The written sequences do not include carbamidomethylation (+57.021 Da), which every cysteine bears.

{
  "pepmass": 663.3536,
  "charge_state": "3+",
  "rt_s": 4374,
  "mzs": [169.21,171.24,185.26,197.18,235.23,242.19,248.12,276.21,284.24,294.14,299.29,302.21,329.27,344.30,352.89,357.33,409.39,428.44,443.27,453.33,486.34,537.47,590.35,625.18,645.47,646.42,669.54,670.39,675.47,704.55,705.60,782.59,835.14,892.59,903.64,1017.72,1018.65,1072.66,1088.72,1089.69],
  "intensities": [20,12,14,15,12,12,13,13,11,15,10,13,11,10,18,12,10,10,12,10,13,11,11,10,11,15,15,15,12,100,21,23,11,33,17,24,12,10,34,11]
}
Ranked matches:
- HPLIENPVANDIQLGETK (90%)
Modified residues: none; Elemental formula: C87H142N24O29; Precursor error: +0.8 ppm; From protein: Endonuclease MutS2 (mutS2, Q9RSZ3); Taxon: Deinococcus radiodurans; Neutral mass: 1987.039 Da
Explained peaks: [(704.55, "b6"), (1088.72, "y10"), (1017.72, "y9"), (705.60, "b6+i"), (352.89, "b6^2"), (903.64, "y8"), (486.34, "b9^2"), (1018.65, "y9+i"), (675.47, "y6"), (235.23, "b2"), (1089.69, "y10+i"), (590.35, "b5")]

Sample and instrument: Species: Deinococcus radiodurans R1 = ATCC 13939 = DSM 20539. Experimental condition: strain: R1 (ATCC 13939); material: whole-cell lysate; genotype: wild type; treatment: 8-oxoG-modified RNA bait; medium: TGY; time: harvested at OD600 0.8; extract: RNA affinity pull-down eluate. Protease: trypsin. Fragmentation type: HCD. The fragment scans are low resolution (about ±0.5 m/z).